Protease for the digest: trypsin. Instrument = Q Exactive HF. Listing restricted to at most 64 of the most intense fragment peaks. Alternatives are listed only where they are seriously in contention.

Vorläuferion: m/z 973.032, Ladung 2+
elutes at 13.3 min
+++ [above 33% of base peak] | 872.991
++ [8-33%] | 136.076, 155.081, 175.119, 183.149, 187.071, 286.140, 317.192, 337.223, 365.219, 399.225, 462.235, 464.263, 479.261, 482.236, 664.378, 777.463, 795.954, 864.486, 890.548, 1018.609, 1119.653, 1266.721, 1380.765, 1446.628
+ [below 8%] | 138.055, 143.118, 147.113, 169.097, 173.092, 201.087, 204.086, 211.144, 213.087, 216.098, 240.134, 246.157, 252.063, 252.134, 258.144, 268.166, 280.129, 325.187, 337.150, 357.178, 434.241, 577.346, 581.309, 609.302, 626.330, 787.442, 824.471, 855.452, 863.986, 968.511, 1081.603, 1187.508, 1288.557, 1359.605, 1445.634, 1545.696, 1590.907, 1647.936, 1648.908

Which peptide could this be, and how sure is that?
1. EAPGPINFTQLLSLFAAR, 0.99

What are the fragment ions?
155.081: int(PG) | 169.097: int(AP) | 173.092: a2 | 175.119: y1 | 183.149: int(PI-CO) | 201.087: b2 | 211.144: int(PI) | 246.157: y2 | 252.134: int(PGP) | 268.166: int(GPI) | 280.129: b3-H2O | 317.192: y3 | 325.187: int(PIN) | 337.150: b4-H2O | 365.219: int(PGPI) | 464.263: y4 | 479.261: int(PGPIN) | 577.346: y5 | 626.330: int(PGPINF) | 664.378: y6 | 777.463: y7 | 787.442: y14-NH3^2 | 795.954: y14^2 | 824.471: y15^2 | 863.986: y16-H2O^2 | 864.486: y16-NH3^2 | 872.991: y16^2 | 890.548: y8 | 1018.609: y9 | 1119.653: y10 | 1266.721: y11 | 1380.765: y12 | 1590.907: y14 | 1647.936: y15

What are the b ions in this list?
b2.